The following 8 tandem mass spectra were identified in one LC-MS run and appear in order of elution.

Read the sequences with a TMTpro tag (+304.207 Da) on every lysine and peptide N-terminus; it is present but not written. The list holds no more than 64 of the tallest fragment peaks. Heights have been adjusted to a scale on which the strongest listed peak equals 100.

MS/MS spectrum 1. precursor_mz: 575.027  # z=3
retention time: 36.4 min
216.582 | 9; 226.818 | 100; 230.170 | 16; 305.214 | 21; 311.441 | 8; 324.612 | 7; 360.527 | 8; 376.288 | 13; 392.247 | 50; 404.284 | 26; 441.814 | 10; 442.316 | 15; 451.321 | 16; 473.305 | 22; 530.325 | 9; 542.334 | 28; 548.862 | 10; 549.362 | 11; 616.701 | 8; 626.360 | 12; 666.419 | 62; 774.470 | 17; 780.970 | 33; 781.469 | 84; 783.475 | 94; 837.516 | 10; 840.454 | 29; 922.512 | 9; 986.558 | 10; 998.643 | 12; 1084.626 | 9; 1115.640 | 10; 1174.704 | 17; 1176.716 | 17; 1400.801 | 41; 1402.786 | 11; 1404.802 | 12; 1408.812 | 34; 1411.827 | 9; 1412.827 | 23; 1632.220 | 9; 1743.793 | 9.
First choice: SPHVDKK - confident
Chemical formula: C59[13C]21H134N14[15N]6O20
Intensity explained: 24%
Cleavages seen: 5 of 6
Ions assigned: 305.214 whole tag; 392.247 b(1)+; 442.316 y(2)++; 451.321 y(1)+; 549.362 y(4)++; 626.360 b(3)+; 666.419 y(6)++; 840.454 b(5)+; 998.643 y(3)+

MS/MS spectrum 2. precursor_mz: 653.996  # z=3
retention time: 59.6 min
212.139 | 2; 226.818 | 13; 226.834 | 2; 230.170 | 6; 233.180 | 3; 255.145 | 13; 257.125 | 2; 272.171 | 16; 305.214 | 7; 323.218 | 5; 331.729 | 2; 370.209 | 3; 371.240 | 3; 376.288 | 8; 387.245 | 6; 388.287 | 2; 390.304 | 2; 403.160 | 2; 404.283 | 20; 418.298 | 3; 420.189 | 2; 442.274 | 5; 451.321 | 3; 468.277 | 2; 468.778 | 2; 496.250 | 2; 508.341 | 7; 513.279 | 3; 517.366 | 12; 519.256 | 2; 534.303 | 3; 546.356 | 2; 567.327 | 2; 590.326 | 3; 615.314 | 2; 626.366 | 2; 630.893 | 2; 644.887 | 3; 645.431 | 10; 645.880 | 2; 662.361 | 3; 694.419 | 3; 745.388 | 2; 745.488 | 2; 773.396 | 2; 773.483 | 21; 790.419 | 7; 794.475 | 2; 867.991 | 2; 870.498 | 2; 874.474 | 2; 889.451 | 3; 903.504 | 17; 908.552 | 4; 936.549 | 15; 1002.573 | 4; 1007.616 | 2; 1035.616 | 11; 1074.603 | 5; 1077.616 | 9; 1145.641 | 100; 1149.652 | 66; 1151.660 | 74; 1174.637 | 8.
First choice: YM(ox)ASQSYDWGK - probable
Chemical formula: C76[13C]14H132N16[15N]4O26S
Intensity explained: 4%
Cleavages seen: 5 of 10
Ions assigned: 305.214 whole tag; 451.321 y(1)+; 468.277 b(1)+; 508.341 y(2)+; 615.314 b(2)+; 694.419 y(3)+
Likely also present: VIQQYVPR, 2+, precursor 653.89. Ions: 272.171 y(2)+; 371.240 y(3)+; 517.366 b(2)+; 534.303 y(4)+; 662.361 y(5)+; 773.483 b(4)+; 790.419 y(6)+; 903.504 y(7)+; 936.549 b(5)+; 1035.616 b(6)+

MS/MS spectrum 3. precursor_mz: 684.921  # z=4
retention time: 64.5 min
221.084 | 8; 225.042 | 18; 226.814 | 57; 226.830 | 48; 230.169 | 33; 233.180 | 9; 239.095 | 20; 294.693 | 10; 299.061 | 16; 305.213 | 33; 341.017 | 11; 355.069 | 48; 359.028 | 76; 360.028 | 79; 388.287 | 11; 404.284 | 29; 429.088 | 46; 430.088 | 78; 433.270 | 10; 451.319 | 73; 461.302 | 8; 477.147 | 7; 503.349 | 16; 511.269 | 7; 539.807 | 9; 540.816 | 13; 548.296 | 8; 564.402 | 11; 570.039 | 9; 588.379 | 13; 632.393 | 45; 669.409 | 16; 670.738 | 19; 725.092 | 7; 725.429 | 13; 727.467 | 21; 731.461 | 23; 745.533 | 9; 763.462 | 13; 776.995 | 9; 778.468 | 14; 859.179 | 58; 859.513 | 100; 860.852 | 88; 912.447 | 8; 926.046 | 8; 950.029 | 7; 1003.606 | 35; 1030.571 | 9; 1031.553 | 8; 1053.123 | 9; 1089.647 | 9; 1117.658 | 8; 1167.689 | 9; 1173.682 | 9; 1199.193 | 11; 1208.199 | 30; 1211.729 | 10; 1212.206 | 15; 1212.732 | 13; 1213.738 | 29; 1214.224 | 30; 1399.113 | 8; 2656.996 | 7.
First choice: VVEVPSDKKDYLK - confident
Chemical formula: C101[13C]28H214N20[15N]8O34
Intensity explained: 25%
Cleavages seen: 8 of 12
Ions assigned: 305.213 whole tag; 404.284 b(1)+; 451.319 y(1)+; 503.349 b(2)+; 564.402 y(2)+; 632.393 b(3)+; 669.409 y(9)+++; 670.738 b(10)+++; 725.092 b(11)+++; 725.429 b(11)+++ 13C; 727.467 y(3)+; 731.461 b(4)+; 778.468 y(12)+++; 1003.606 y(9)++; 1030.571 b(7)+; 1117.658 y(11)++

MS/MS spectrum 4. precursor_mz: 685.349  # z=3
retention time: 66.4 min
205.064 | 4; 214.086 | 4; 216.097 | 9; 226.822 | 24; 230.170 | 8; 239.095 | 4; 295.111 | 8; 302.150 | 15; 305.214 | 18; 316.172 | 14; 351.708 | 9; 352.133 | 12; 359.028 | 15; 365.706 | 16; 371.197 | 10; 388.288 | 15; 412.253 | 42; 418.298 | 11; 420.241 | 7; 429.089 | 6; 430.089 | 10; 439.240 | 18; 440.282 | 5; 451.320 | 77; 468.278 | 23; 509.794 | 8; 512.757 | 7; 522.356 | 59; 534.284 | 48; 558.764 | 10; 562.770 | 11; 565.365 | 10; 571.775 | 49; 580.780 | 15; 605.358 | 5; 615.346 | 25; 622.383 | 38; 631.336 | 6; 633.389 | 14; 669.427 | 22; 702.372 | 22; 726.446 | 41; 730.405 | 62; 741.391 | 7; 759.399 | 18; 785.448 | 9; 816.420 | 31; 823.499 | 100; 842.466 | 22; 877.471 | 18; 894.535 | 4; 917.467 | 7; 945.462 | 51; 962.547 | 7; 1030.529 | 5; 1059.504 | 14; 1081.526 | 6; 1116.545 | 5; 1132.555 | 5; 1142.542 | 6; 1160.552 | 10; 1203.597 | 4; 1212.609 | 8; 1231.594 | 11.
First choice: DNPVFM(ox)GMGYGNK - confident
Chemical formula: C78[13C]14H142N18[15N]4O26S2
Intensity explained: 29%
Cleavages seen: 12 of 12
Ions assigned: 305.214 whole tag; 352.133 int. FM(ox)G; 420.241 b(1)+; 451.320 y(1)+; 534.284 b(2)+; 565.365 y(2)+; 605.358 y(3)-NH3+; 622.383 y(3)+; 631.336 b(3)+; 730.405 b(4)+; 785.448 y(4)+; 842.466 y(5)+; 877.471 b(5)+; 1030.529 y(7)+; 1081.526 b(7)+
Likely also present: YFSGGENTAPGFAK, 3+, precursor 685.37. Ions: 522.356 y(2)+; 615.346 b(2)+; 669.427 y(3)+; 726.446 y(4)+; 759.399 b(4)+; 816.420 b(5)+; 823.499 y(5)+; 894.535 y(6)+; 945.462 b(6)+; 1059.504 b(7)+; 1160.552 b(8)+; 1231.594 b(9)+

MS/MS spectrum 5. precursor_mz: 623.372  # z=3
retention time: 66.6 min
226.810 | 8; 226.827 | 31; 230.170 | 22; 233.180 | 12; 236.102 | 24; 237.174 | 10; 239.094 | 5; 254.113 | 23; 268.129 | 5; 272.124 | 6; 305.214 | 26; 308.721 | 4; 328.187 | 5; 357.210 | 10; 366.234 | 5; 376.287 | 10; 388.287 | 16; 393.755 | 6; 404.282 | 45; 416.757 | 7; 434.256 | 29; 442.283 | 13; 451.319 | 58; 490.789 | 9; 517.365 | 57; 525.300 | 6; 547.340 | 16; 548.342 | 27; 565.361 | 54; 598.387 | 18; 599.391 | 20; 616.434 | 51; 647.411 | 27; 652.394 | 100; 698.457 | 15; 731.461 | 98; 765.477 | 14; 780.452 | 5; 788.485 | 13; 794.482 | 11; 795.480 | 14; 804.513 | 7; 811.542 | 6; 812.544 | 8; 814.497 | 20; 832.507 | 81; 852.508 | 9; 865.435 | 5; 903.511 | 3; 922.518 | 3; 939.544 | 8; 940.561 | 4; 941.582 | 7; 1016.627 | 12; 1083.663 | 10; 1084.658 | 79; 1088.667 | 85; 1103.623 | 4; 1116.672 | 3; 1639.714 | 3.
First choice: VLVDTPSSLSNK - confident
Chemical formula: C70[13C]14H144N16[15N]4O26
Intensity explained: 53%
Cleavages seen: 11 of 11
Ions assigned: 254.113 int. PSS-H2O; 272.124 int. PSS; 305.214 whole tag; 328.187 int. LVD; 376.287 a(1)+; 404.282 b(1)+; 451.319 y(1)+; 517.365 b(2)+; 565.361 y(2)+; 616.434 b(3)+; 652.394 y(3)+; 731.461 b(4)+; 765.477 y(4)+; 804.513 a(5)+; 814.497 b(5)-H2O+; 832.507 b(5)+; 852.508 y(5)+; 922.518 y(6)-NH3+; 939.544 y(6)+; 1103.623 b(8)+

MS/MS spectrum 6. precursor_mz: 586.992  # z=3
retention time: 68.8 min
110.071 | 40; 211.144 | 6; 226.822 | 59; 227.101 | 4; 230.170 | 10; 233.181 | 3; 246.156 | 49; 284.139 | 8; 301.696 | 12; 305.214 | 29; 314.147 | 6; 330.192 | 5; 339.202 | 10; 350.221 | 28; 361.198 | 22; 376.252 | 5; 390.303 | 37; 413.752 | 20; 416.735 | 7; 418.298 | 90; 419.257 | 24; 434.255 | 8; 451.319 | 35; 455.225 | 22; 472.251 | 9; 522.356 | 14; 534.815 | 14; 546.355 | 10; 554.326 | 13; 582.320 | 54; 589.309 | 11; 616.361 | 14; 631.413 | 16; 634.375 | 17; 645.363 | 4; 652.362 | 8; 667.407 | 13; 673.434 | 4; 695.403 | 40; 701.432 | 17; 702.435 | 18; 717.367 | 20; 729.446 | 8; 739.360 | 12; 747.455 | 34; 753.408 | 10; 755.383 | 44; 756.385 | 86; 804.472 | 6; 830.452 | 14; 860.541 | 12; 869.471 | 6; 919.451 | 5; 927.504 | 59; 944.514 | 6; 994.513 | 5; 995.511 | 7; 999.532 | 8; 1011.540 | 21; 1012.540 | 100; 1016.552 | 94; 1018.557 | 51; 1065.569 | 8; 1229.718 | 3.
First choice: NYIHPLQVEWR - confident
Chemical formula: C76[13C]7H124N20[15N]2O20
Intensity explained: 25%
Cleavages seen: 8 of 10
Ions assigned: 110.071 imm. H; 305.214 whole tag; 339.202 int. PLQ; 361.198 y(2)+; 416.735 b(4)++; 419.257 b(1)+; 554.326 a(2)+; 582.320 b(2)+; 589.309 y(4)+; 667.407 a(3)+; 695.403 b(3)+; 717.367 y(5)+; 830.452 y(6)+; 927.504 y(7)+

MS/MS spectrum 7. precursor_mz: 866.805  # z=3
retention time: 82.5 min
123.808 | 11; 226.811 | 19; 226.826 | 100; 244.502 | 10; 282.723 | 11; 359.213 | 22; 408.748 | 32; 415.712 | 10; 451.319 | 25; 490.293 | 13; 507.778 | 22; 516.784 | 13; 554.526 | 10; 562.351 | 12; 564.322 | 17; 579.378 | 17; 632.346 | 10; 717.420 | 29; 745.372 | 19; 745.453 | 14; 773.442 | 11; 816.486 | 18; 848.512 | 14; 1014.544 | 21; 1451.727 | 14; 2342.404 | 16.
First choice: ANINVESLAATLDQQM(ox)QK - probable
Chemical formula: C98[13C]14H190N26[15N]4O37S
Intensity explained: 26%
Cleavages seen: 5 of 17
Ions assigned: 451.319 y(1)+; 490.293 b(2)+; 562.351 y(2)-NH3+; 579.378 y(2)+; 717.420 b(4)+; 816.486 b(5)+; 1014.544 b(7)-H2O+

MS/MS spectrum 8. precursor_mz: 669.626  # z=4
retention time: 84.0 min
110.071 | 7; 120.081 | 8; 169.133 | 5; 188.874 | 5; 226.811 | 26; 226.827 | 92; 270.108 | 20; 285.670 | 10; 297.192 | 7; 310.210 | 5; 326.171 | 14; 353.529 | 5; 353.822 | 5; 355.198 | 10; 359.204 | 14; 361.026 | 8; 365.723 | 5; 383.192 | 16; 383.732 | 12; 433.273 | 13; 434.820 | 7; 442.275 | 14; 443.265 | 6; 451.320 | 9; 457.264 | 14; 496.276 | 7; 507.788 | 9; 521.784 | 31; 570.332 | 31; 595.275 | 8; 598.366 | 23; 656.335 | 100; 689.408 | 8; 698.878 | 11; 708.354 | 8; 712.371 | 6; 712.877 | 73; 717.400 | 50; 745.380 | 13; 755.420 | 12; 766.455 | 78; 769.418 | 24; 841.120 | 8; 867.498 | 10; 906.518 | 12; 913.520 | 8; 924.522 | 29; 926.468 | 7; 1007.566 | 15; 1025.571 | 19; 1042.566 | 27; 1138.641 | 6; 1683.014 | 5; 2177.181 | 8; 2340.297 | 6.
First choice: QHFPVEPGDLLLTGTPAGVGPIR - confident
Chemical formula: C116[13C]7H196N30[15N]2O34
Intensity explained: 70%
Cleavages seen: 14 of 22
Ions assigned: 110.071 imm. H; 120.081 imm. F; 270.108 int. PGD; 285.670 b(2)++; 326.171 int. PVE; 359.204 b(3)++; 383.192 int. VEPG; 383.732 y(8)++; 433.273 b(1)+; 442.275 y(4)+; 457.264 b(5)++; 496.276 int. PGDLL; 521.784 b(6)++; 570.332 b(2)+; 595.275 int. PVEPGD; 598.366 y(6)+; 656.335 b(9)++; 689.408 a(3)+; 712.877 b(10)++; 717.400 b(3)+; 766.455 y(8)+; 769.418 b(11)++; 867.498 y(9)+; 906.518 y(10)-H2O+; 913.520 b(5)+; 924.522 y(10)+; 1007.566 y(11)-H2O+; 1025.571 y(11)+; 1042.566 b(6)+

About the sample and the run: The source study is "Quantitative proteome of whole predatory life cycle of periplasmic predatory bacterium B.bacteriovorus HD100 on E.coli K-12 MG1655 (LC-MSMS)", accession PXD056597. The sample originates from Bdellovibrio bacteriovorus HD100. Sample conditions: strain: HD100 and K-12 MG1655; material: cell pellet; genotype: wild type; medium: Ca/HEPES buffer. For digestion, trypsin was used. Recorded on Orbitrap Fusion Lumos.